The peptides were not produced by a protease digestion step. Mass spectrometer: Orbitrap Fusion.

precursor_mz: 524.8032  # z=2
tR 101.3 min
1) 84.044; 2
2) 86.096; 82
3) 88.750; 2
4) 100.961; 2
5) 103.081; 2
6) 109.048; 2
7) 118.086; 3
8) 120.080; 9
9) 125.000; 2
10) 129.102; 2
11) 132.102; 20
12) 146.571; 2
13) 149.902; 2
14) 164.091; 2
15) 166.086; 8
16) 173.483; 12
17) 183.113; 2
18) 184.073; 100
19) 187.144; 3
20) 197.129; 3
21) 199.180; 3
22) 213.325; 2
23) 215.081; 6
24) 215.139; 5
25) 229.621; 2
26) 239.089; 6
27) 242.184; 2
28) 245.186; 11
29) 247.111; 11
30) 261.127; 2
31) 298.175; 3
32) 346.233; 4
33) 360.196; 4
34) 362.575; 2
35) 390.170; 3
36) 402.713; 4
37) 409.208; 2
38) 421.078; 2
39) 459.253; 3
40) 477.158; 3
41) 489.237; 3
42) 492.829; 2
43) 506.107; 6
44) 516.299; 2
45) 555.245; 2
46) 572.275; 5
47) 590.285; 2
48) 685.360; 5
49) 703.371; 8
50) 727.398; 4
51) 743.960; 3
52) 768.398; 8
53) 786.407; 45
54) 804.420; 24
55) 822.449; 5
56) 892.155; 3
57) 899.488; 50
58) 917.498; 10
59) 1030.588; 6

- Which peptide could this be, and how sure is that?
  VM[Oxidation]LETLTLI 99%

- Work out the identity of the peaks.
  - 132.102: y1 +I
- 245.186: y2 +L
- 346.233: y3 +T
- 247.111: b2 +VM[Oxidation]
- 360.196: b3 +L
- 489.237: b4 +E
- 590.285: b5 +T
- 703.371: b6 +L
- 804.420: b7 +T
- 917.498: b8 +L
- 183.113: b2-CH4SO
- 572.275: b5-H2O
- 685.360: b6-H2O
- 786.407: b7-H2O
- 899.488: b8-H2O
- 187.144: internal TL-CO
- 197.129: internal TL-H2O
- 215.139: internal TL
- 261.127: internal M[Oxidation]L
- 390.170: internal M[Oxidation]LE
- 84.044: Imm-E-H2O
- 86.096: Imm-L/I

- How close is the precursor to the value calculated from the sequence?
  The theoretical m/z is 524.8016, which gives an error of +3.1 ppm.

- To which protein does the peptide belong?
  Zinc finger protein 586 (ZNF586, Q9NXT0), residues 43 to 51.

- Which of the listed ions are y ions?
  y1, y2 and y3.

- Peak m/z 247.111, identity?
  m/z 247.111 is identified as b2, representing the first 2 residues (VM), charge 1+.